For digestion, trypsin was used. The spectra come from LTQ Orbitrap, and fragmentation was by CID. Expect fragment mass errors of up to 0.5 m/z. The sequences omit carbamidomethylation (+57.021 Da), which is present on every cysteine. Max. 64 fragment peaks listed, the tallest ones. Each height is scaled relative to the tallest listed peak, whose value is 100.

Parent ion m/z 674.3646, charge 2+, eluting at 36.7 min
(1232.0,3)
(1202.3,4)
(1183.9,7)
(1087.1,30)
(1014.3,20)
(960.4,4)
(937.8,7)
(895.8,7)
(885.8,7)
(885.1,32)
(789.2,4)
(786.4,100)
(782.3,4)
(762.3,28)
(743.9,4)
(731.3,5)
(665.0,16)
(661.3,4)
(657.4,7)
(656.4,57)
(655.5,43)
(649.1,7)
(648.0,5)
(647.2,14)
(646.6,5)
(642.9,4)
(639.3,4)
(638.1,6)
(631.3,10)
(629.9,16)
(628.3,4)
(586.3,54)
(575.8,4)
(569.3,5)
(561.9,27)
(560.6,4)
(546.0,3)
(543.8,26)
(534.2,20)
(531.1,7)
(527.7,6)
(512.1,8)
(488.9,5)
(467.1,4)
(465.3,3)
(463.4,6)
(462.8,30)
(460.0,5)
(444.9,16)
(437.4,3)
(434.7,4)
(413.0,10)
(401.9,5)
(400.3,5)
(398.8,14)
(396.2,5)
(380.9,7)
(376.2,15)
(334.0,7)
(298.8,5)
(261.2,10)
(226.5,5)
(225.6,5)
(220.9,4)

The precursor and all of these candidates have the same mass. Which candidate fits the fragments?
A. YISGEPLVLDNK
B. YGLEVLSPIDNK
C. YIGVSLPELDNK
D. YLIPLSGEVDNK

YGLEVLSPIDNK (B). Matched b and y fragment ions: 4 for A, 12 for B, 5 for C and 3 for D.

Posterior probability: 99%
Fragment matches:
- 786.4: y7
- 586.3: y5
- 885.1: y8
- 762.3: b7
- 1014.3: y9
- 534.2: a5
- 444.9: b4-H2O
- 376.2: y3
- 647.2: a6
- 261.2: y2
- 334.0: b3
- 569.3: y5-NH3
- 220.9: b2